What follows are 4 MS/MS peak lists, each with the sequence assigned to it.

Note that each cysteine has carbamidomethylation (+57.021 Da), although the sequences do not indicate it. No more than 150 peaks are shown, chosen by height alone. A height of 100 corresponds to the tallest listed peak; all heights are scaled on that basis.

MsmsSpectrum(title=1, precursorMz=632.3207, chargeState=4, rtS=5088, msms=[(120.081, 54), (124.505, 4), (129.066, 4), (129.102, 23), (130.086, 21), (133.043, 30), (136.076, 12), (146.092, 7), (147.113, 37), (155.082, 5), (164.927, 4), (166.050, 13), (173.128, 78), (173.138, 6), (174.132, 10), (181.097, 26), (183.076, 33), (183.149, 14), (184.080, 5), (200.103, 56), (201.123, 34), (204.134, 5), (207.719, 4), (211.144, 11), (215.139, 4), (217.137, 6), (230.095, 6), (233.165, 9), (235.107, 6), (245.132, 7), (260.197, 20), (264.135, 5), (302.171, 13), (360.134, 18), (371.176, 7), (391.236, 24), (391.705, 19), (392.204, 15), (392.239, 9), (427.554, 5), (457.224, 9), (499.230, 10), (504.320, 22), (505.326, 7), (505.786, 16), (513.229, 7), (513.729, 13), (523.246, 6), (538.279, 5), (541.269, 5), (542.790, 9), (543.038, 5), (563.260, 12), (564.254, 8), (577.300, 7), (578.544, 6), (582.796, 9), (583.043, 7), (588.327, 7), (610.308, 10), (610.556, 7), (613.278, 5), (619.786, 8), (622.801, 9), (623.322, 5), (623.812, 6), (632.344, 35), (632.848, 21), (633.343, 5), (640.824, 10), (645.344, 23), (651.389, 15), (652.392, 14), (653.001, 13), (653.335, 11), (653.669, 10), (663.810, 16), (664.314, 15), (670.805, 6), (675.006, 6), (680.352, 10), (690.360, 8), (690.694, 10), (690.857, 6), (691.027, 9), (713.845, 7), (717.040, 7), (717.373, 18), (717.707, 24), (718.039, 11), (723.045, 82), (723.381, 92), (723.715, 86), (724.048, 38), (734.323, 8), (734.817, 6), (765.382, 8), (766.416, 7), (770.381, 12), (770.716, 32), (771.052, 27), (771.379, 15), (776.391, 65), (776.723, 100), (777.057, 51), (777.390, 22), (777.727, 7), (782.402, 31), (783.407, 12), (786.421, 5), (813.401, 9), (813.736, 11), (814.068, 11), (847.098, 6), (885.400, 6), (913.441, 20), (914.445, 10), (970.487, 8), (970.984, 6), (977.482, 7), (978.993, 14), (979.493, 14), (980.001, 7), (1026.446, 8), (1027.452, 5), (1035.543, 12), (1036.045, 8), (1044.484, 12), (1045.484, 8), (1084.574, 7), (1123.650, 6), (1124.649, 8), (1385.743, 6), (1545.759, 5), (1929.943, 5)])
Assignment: AQCPIVERLTNSLMMHGRNNGK - 0.99
Assignments:
m/z 147.113: y1
m/z 204.134: y2
m/z 588.327: y5
m/z 645.344: y6
m/z 782.402: y7
m/z 391.705: y7²⁺
m/z 913.441: y8
m/z 457.224: y8²⁺
m/z 1044.484: y9
m/z 622.801: y11²⁺
m/z 978.993: y17²⁺
m/z 653.001: y17³⁺
m/z 1035.543: y18²⁺
m/z 723.045: y19³⁺
m/z 776.391: y20³⁺
m/z 200.103: b2
m/z 360.134: b3
m/z 129.102: y1-H2O
m/z 130.086: y1-NH3
m/z 765.382: y7-NH3
m/z 970.487: y17-NH3²⁺
m/z 183.076: b2-NH3
m/z 371.176: internal CPI
m/z 499.230: internal QCPI
m/z 513.229: internal LMMH
m/z 133.043: imm(C(cam))
m/z 184.080: b2-NH3 13C
m/z 392.204: y7²⁺ 13C
m/z 653.335: y17³⁺ 13C
m/z 653.669: y17³⁺ 13C2
m/z 723.381: y19³⁺ 13C
m/z 723.715: y19³⁺ 13C2
m/z 724.048: y19³⁺ 13C3
m/z 776.723: y20³⁺ 13C
m/z 777.057: y20³⁺ 13C2
m/z 777.390: y20³⁺ 13C3
m/z 783.407: y7 13C
m/z 914.445: y8 13C
m/z 970.984: y17-NH3²⁺ 13C
m/z 979.493: y17²⁺ 13C
m/z 980.001: y17²⁺ 13C2
m/z 1036.045: y18²⁺ 13C
m/z 1045.484: y9 13C

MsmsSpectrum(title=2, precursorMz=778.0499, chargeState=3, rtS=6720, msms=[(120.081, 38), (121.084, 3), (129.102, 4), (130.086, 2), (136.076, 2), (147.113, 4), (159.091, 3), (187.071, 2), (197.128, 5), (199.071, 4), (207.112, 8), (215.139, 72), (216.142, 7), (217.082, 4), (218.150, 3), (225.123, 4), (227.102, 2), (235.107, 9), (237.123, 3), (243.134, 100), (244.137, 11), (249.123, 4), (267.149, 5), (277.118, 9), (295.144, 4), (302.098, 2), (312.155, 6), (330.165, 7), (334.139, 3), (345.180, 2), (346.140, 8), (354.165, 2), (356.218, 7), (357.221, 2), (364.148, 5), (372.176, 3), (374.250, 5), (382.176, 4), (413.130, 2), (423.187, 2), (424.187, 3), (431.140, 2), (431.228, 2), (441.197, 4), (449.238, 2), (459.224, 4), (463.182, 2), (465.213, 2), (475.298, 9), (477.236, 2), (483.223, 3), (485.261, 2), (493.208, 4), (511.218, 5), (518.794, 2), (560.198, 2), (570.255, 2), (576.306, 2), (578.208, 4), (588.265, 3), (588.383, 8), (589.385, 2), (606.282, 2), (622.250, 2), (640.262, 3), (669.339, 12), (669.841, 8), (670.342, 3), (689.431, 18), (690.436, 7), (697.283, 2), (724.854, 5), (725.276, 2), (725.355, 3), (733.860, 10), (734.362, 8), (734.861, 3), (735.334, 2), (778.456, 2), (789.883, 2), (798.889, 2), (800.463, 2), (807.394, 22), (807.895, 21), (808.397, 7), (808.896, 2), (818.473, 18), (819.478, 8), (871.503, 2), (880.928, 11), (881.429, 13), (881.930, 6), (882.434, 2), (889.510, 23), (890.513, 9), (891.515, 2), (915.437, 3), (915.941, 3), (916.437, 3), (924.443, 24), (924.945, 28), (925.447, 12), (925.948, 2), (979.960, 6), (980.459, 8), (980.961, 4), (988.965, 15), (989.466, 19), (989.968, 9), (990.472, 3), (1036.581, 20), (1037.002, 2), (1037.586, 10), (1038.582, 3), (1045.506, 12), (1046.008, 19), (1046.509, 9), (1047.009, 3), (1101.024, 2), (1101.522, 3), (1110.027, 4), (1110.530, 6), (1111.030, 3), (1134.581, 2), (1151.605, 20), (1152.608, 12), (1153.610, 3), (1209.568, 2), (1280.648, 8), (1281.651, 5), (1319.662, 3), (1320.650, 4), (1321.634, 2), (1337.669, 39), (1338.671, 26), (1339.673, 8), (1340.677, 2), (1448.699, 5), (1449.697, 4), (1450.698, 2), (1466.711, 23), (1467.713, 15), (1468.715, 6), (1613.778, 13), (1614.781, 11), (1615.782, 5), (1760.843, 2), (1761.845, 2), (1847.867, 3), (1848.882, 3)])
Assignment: IEIESFFEGEDFAETLTRAK - 0.99
Assignments:
m/z 147.113: y1
m/z 218.150: y2
m/z 374.250: y3
m/z 475.298: y4
m/z 588.383: y5
m/z 689.431: y6
m/z 818.473: y7
m/z 889.510: y8
m/z 1036.581: y9
m/z 518.794: y9²⁺
m/z 1151.605: y10
m/z 576.306: y10²⁺
m/z 1280.648: y11
m/z 1337.669: y12
m/z 669.339: y12²⁺
m/z 1466.711: y13
m/z 733.860: y13²⁺
m/z 1613.778: y14
m/z 807.394: y14²⁺
m/z 1760.843: y15
m/z 880.928: y15²⁺
m/z 1847.867: y16
m/z 924.443: y16²⁺
m/z 988.965: y17²⁺
m/z 1045.506: y18²⁺
m/z 1110.027: y19²⁺
m/z 243.134: b2
m/z 356.218: b3
m/z 485.261: b4
m/z 129.102: y1-H2O
m/z 130.086: y1-NH3
m/z 800.463: y7-H2O
m/z 871.503: y8-H2O
m/z 1134.581: y10-NH3
m/z 1319.662: y12-H2O
m/z 1320.650: y12-NH3
m/z 1448.699: y13-H2O
m/z 724.854: y13-H2O²⁺
m/z 915.437: y16-H2O²⁺
m/z 979.960: y17-H2O²⁺
m/z 980.459: y17-NH3²⁺
m/z 1037.002: y18-NH3²⁺
m/z 1101.024: y19-H2O²⁺
m/z 1101.522: y19-NH3²⁺
m/z 225.123: b2-H2O
m/z 215.139: a2
m/z 187.071: internal EG
m/z 199.071: internal ES-H2O
m/z 207.112: internal SF-CO
m/z 217.082: internal ES
m/z 235.107: internal SF
m/z 249.123: internal FE-CO
m/z 267.149: internal FF-CO
m/z 277.118: internal FE
m/z 295.144: internal FF
m/z 302.098: internal GED
m/z 312.155: internal IES-H2O
m/z 330.165: internal IES
m/z 334.139: internal FEG
m/z 346.140: internal ESF-H2O
m/z 354.165: internal EIE-H2O
m/z 364.148: internal ESF
m/z 372.176: internal EIE
m/z 382.176: internal SFF
m/z 424.187: internal FFE
m/z 431.140: internal EGED
m/z 463.182: internal FEGE
m/z 477.236: internal IESF
m/z 511.218: internal ESFF
m/z 120.081: imm(F)
m/z 121.084: imm(F) 13C
m/z 216.142: a2 13C
m/z 244.137: b2 13C
m/z 357.221: b3 13C
m/z 589.385: y5 13C
m/z 669.841: y12²⁺ 13C
m/z 670.342: y12²⁺ 13C2
m/z 690.436: y6 13C
m/z 725.355: y13-H2O²⁺ 13C
m/z 734.362: y13²⁺ 13C
m/z 734.861: y13²⁺ 13C2
m/z 807.895: y14²⁺ 13C
m/z 808.397: y14²⁺ 13C2
m/z 808.896: y14²⁺ 13C3
m/z 819.478: y7 13C
m/z 881.429: y15²⁺ 13C
m/z 881.930: y15²⁺ 13C2
m/z 882.434: y15²⁺ 13C3
m/z 890.513: y8 13C
m/z 891.515: y8 13C2
m/z 915.941: y16-H2O²⁺ 13C
m/z 916.437: y16-H2O²⁺ 13C2
m/z 924.945: y16²⁺ 13C
m/z 925.447: y16²⁺ 13C2
m/z 925.948: y16²⁺ 13C3
m/z 980.961: y17-NH3²⁺ 13C
m/z 989.466: y17²⁺ 13C
m/z 989.968: y17²⁺ 13C2
m/z 990.472: y17²⁺ 13C3
m/z 1037.586: y9 13C
m/z 1038.582: y9 13C2
m/z 1046.008: y18²⁺ 13C
m/z 1046.509: y18²⁺ 13C2
m/z 1047.009: y18²⁺ 13C3
m/z 1110.530: y19²⁺ 13C
m/z 1111.030: y19²⁺ 13C2
m/z 1152.608: y10 13C
m/z 1153.610: y10 13C2
m/z 1281.651: y11 13C
m/z 1338.671: y12 13C
m/z 1339.673: y12 13C2
m/z 1340.677: y12 13C3
m/z 1449.697: y13-H2O 13C
m/z 1450.698: y13-H2O 13C2
m/z 1467.713: y13 13C
m/z 1468.715: y13 13C2
m/z 1614.781: y14 13C
m/z 1615.782: y14 13C2
m/z 1761.845: y15 13C
m/z 1848.882: y16 13C

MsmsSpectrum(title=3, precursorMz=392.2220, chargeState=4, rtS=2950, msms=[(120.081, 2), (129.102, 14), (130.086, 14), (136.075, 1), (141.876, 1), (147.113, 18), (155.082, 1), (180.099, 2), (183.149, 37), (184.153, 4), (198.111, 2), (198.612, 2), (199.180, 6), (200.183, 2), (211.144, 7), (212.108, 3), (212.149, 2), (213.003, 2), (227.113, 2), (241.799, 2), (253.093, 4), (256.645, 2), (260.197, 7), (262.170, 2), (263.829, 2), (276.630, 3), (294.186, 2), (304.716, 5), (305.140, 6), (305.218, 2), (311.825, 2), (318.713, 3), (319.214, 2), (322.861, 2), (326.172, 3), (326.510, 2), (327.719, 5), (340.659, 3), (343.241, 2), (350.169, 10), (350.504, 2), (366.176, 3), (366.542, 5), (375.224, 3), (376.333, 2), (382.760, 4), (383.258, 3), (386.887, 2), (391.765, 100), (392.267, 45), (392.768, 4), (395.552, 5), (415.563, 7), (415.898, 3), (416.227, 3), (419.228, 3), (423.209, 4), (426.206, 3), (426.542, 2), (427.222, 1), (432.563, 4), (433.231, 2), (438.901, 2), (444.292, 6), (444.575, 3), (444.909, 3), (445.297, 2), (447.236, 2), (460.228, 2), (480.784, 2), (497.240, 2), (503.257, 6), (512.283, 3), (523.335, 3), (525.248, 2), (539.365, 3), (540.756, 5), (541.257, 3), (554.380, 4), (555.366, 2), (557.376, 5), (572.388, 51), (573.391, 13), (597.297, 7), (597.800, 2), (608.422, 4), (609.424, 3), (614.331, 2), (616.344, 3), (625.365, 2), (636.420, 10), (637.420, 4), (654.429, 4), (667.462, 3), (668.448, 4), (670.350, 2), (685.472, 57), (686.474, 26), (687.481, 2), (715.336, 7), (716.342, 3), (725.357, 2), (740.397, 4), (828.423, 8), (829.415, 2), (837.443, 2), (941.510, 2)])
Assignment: LISRTASPDLHDLK - 0.99
Assignments:
m/z 147.113: y1
m/z 260.197: y2
m/z 375.224: y3
m/z 512.283: y4
m/z 256.645: y4²⁺
m/z 625.365: y5
m/z 740.397: y6
m/z 837.443: y7
m/z 419.228: y7²⁺
m/z 670.350: y12²⁺
m/z 447.236: y12³⁺
m/z 941.510: b9
m/z 129.102: y1-H2O
m/z 130.086: y1-NH3
m/z 199.180: a2
m/z 200.183: a2 13C

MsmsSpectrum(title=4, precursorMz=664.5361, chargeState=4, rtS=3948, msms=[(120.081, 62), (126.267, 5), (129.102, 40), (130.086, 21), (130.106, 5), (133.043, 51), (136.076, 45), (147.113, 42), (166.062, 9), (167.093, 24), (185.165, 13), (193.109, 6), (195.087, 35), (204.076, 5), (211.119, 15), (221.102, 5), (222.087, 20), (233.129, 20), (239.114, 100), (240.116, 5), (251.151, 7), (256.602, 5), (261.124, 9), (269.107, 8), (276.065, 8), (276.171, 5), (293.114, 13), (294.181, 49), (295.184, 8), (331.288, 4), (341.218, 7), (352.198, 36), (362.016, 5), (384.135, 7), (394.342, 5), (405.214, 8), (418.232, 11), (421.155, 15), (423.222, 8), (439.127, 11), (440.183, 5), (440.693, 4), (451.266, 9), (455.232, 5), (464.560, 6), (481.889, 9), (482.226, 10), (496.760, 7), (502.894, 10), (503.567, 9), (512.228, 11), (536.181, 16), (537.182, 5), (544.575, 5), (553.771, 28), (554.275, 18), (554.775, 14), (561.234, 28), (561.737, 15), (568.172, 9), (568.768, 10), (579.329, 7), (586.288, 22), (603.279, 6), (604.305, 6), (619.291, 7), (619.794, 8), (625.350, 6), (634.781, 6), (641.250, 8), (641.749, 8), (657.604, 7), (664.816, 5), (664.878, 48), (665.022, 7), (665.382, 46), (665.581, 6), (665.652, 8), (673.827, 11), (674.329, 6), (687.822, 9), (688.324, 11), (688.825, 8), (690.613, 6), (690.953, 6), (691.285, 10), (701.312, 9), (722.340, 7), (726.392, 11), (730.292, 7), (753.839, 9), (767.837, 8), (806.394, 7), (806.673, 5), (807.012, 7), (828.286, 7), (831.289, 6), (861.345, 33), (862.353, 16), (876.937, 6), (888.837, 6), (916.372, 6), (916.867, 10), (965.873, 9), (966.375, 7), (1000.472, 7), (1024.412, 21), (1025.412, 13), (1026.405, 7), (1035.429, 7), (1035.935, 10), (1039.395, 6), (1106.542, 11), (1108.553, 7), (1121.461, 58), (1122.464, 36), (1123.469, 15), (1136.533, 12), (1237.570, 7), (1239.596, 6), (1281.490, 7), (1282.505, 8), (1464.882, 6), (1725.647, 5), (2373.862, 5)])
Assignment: THLVQFHQDMHCPYCDYEFK - 0.99
Assignments:
m/z 147.113: y1
m/z 294.181: y2
m/z 423.222: y3
m/z 586.288: y4
m/z 701.312: y5
m/z 861.345: y6
m/z 1024.412: y7
m/z 1121.461: y8
m/z 561.234: y8²⁺
m/z 1281.490: y9
m/z 641.250: y9²⁺
m/z 239.114: b2
m/z 352.198: b3
m/z 451.266: b4
m/z 579.329: b5
m/z 726.392: b6
m/z 1106.542: b9
m/z 553.771: b9²⁺
m/z 1237.570: b10
m/z 619.291: b10²⁺
m/z 687.822: b11²⁺
m/z 767.837: b12²⁺
m/z 512.228: b12³⁺
m/z 544.575: b13³⁺
m/z 1035.429: b16²⁺
m/z 690.613: b16³⁺
m/z 129.102: y1-H2O
m/z 130.086: y1-NH3
m/z 276.171: y2-H2O
m/z 405.214: y3-H2O
m/z 221.102: b2-H2O
m/z 211.119: a2
m/z 233.129: internal PY-CO
m/z 251.151: internal HL
m/z 261.124: internal PY
m/z 269.107: internal MH
m/z 276.065: internal CD
m/z 293.114: internal YE
m/z 341.218: internal LVQ
m/z 384.135: internal DMH
m/z 421.155: internal CPY
m/z 439.127: internal YCD
m/z 440.183: internal YEF
m/z 536.181: internal PYCD
m/z 568.172: internal CDYE
m/z 828.286: internal PYCDYE
m/z 120.081: imm(F)
m/z 133.043: imm(C(cam))
m/z 136.076: imm(Y)
m/z 130.106: y1-H2O 13C
m/z 240.116: b2 13C
m/z 295.184: y2 13C
m/z 537.182: internal PYCD 13C
m/z 554.275: b9²⁺ 13C
m/z 554.775: b9²⁺ 13C2
m/z 561.737: y8²⁺ 13C
m/z 619.794: b10²⁺ 13C
m/z 641.749: y9²⁺ 13C
m/z 688.324: b11²⁺ 13C
m/z 688.825: b11²⁺ 13C2
m/z 690.953: b16³⁺ 13C
m/z 691.285: b16³⁺ 13C2
m/z 862.353: y6 13C
m/z 1025.412: y7 13C
m/z 1035.935: b16²⁺ 13C
m/z 1122.464: y8 13C
m/z 1123.469: y8 13C2

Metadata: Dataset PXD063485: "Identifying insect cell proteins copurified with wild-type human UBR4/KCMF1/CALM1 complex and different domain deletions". This sample is of Trichoplusia ni origin. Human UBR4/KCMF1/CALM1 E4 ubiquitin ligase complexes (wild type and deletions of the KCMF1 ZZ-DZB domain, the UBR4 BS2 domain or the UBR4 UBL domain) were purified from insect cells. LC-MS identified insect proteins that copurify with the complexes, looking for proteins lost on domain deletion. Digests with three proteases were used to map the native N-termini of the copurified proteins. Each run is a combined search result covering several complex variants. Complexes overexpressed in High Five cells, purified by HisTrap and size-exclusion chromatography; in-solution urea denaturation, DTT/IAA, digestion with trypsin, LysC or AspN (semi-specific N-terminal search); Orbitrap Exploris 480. Sample conditions: strain: High Five cells; material: purified recombinant human UBR4/KCMF1/CALM1 complex with copurified insect proteins; extract: HisTrap affinity and size-exclusion purification. Digestion: trypsin. The peptide ions were fragmented by HCD; the mass spectrometer was Orbitrap Exploris 480.